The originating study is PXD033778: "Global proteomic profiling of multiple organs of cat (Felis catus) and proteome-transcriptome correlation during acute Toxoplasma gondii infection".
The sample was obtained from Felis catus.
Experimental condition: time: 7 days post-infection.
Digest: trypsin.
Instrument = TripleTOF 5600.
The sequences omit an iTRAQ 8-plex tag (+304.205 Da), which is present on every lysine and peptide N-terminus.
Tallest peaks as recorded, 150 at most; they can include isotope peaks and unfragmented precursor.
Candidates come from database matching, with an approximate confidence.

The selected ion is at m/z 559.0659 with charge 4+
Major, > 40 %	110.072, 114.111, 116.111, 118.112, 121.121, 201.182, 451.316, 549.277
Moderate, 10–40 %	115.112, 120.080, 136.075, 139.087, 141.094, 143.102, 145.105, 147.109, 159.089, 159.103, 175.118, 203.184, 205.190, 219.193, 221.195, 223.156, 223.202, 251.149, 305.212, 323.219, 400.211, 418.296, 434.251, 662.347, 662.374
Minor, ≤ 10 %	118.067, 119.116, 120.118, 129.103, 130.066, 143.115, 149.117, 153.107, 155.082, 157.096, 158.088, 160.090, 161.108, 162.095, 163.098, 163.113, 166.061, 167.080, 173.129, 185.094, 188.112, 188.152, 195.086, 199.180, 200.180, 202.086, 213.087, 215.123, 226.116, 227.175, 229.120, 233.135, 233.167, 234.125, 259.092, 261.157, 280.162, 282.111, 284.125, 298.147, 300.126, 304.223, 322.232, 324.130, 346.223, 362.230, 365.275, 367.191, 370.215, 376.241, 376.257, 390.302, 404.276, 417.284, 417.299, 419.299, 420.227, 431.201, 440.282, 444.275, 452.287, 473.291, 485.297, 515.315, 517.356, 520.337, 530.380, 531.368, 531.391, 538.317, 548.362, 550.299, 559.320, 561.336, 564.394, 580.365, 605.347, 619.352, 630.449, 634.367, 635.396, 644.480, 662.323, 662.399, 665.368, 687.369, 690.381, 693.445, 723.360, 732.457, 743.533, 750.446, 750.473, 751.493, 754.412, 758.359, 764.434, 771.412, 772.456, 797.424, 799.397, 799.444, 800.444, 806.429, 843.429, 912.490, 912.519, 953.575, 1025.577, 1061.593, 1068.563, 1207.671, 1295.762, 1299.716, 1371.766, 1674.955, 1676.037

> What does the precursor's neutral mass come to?
Result 2232.234 Da; calc: (m/z − 1.00728) × 4.

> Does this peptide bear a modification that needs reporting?
No, there is none to report.

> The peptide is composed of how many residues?
Peptide length = 14 residues.

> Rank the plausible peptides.
EDLHILFSSHGEIK (prob. 99%)

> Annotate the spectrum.
451.316 y1 +K, 564.394 y2 +I, 693.445 y3 +E, 750.473 y4 +G, 444.275 y5^2 +H, 1061.593 y7 +SS, 434.251 b1 +E, 549.277 b2 +D, 662.374 b3 +L, 400.211 b4^2 +H, 912.519 b5 +I, 1025.577 b6 +L, 732.457 y4-H2O, 634.367 a3, 324.130 HGE internal, 110.072 imm(H), 305.212 cleaved tag, 114.111 reporter ion, 115.112 reporter ion, 116.111 reporter ion, 118.112 reporter ion, 119.116 reporter ion, 120.118 reporter ion, 121.121 reporter ion

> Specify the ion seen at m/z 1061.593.
The peak at m/z 1061.593 is the ion y7, which here means the last 7 residues (SSHGEIK), charge 1+.

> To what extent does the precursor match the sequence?
From the calculated m/z, 559.0664, an error of -0.8 ppm follows.